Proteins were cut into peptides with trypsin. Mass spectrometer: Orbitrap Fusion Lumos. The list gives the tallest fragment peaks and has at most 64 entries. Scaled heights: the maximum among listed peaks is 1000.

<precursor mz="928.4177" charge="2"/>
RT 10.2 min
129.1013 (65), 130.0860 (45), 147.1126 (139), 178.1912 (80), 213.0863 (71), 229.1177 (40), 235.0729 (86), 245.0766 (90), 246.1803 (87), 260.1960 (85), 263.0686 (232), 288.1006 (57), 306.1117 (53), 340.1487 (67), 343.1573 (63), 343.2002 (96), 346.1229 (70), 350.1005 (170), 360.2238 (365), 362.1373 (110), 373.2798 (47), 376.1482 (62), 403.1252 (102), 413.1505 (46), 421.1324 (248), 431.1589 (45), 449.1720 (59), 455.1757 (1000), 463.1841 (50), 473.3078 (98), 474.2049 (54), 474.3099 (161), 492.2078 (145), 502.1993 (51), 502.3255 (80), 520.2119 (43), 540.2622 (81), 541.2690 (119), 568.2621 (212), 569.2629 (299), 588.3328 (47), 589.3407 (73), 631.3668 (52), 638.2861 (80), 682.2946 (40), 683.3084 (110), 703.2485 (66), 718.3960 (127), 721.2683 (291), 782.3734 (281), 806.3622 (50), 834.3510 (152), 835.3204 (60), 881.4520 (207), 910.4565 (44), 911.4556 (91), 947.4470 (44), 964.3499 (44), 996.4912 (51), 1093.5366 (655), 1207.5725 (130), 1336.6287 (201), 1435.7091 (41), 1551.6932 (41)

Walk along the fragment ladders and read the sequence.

The precursor ion (m/z 928.4177, charge 2+) has a neutral mass of 1854.821 Da.

Here is the y series, read from the C-terminus and starting from water plus a proton (19.018):
y1 147.1126: +128.0948 = K
y2 260.1960: +113.0834 = L/I
y3 373.2798: +113.0838 = L/I
y4 502.3255: +129.0457 = E
y5 631.3668: +129.0413 = E
y6 718.3960: +87.0292 = S
y7 881.4520: +163.0560 = Y
y8 996.4912: +115.0392 = D
y9 1093.5366: +97.0454 = P
y10 1207.5725: +114.0359 = N
y11 1336.6287: +129.0562 = E
y12 1435.7091: +99.0804 = V
Whole peptide (MH+) minus the last y ion: 420.12 = an unread stretch

The b series goes from the N-terminus, and its starting value is a proton (1.007):
b 306.1117: +305.1044 = an unread stretch
b 421.1324: +115.0207 = D
b 520.2119: +99.0795 = V

Result: (305.1044 Da)DVENPDYSEELLK, incomplete where a mass is shown. Read L as L or I.

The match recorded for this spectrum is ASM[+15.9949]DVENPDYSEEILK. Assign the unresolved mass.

- ASM[+15.9949]: calculated 305.105, observed 305.1044
Whole peptide: calculated 1854.819 Da, measured 1854.821.

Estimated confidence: 0.99
Peak identities: 129.1013 = y1-H2O; 130.0860 = y1-NH3; 147.1126 = y1; 260.1960 = y2; 288.1006 = b3-H2O; 306.1117 = b3; 346.1229 = internal-SEE; 350.1005 = internal-SM[+15.9949]D; 362.1373 = internal-M[+15.9949]DV; 373.2798 = y3; 376.1482 = internal-PDY; 403.1252 = b4-H2O; 421.1324 = b4; 449.1720 = internal-SM[+15.9949]DV; 463.1841 = internal-PDYS; 492.2078 = a5; 502.1993 = b5-H2O; 502.3255 = y4; 520.2119 = b5; 631.3668 = y5; 718.3960 = y6; 721.2683 = internal-PDYSEE; 881.4520 = y7; 996.4912 = y8; 1093.5366 = y9; 1207.5725 = y10; 1336.6287 = y11; 1435.7091 = y12